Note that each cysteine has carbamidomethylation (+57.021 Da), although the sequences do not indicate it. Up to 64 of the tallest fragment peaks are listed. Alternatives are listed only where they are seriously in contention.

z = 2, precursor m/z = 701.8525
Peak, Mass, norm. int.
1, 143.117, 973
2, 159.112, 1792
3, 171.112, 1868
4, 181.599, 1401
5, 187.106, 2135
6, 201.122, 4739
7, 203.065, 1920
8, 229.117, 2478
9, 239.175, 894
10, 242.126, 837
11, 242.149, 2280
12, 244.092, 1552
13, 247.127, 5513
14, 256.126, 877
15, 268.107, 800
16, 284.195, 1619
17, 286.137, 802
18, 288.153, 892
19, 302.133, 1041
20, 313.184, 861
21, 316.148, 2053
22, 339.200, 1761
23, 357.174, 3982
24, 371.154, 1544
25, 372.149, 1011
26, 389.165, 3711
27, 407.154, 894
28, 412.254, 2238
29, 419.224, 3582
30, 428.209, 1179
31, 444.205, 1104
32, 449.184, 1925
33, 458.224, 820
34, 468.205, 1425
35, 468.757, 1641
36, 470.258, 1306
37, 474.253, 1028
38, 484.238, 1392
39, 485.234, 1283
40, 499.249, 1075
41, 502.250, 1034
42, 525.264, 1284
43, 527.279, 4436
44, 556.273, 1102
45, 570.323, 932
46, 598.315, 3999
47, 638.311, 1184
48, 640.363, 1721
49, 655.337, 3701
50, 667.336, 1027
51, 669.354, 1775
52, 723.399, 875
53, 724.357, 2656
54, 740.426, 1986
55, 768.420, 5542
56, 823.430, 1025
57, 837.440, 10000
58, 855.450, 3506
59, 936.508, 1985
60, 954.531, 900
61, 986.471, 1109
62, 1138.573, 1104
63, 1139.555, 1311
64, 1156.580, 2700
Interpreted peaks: y2 +ID = 247.127, y4 +SD = 449.184, b2 +VA = 171.112, b3 +L = 284.195, b4 +Q = 412.254, b5 +D = 527.279, b6 +A = 598.315, b7 +G = 655.337, b8 +L = 768.420, b9 +S = 855.450, b12 +VSD = 1156.580, y2-18 = 229.117, b7-17 = 638.311, b9-18 = 837.440, b10-18 = 936.508, b12-18 = 1138.573, b12-17 = 1139.555, a2 = 143.117, a6 = 570.323, a8 = 740.426, int SV-28 = 159.112, int SV = 187.106, int LS = 201.122, int SD = 203.065, int LQ = 242.149, int QD = 244.092, int VSD = 302.133, int ALQ = 313.184, int SDI = 316.148, int LQD = 357.174, int QDAG = 372.149, int SVSD = 389.165, int ALQD = 428.209
Potential peptides:
1. VALQDAGLSVSDID (99%)
Modified residues: none | Elemental formula: C59H99N15O24 | Error: -5.9 ppm | Bond coverage: 10 of 13 | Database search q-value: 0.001 | Measured neutral mass: 1401.690 Da | Order taken from the database: V1-A2, S11-D12, I13-D14

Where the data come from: Proteins were proteolysed with trypsin. Fragmentation was carried out by HCD, with Orbitrap Fusion Lumos as the instrument.